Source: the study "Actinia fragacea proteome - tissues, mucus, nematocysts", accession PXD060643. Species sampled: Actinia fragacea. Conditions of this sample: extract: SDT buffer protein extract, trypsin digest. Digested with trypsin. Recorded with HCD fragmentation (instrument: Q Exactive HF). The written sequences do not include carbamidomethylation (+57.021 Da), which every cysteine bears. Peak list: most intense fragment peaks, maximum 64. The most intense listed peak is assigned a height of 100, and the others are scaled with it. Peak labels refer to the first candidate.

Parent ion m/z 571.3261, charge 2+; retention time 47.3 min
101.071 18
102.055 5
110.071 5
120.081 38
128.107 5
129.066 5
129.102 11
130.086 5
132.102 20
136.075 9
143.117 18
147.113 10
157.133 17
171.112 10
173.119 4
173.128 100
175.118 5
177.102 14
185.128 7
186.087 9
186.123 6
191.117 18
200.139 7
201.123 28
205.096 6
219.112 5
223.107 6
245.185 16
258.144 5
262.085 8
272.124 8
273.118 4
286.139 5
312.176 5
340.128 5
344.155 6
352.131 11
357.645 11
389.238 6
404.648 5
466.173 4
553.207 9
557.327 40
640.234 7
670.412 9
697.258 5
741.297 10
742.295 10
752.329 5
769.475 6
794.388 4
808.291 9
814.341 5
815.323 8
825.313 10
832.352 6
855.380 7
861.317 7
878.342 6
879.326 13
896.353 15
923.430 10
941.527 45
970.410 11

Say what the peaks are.
173.13 = a2; 941.53 = y9; 557.33 = y5; 201.12 = b2; 129.10 = y1-H2O; 147.11 = y1; 670.41 = y6; 272.12 = int VGD; 389.24 = y3; 769.48 = y7; 102.06 = imm(E); 258.14 = b3; 130.09 = y1-NH3

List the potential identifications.
TVGDVLPALEK
How sure: confident
Alternatives: n/a

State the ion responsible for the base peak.
The ion a2 gives the peak at m/z 173.128; it corresponds to the first 2 residues (TV), charge 1+, minus CO.

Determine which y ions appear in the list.
y1, y3, y5, y6, y7 and y9.

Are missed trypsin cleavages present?
No missed cleavages.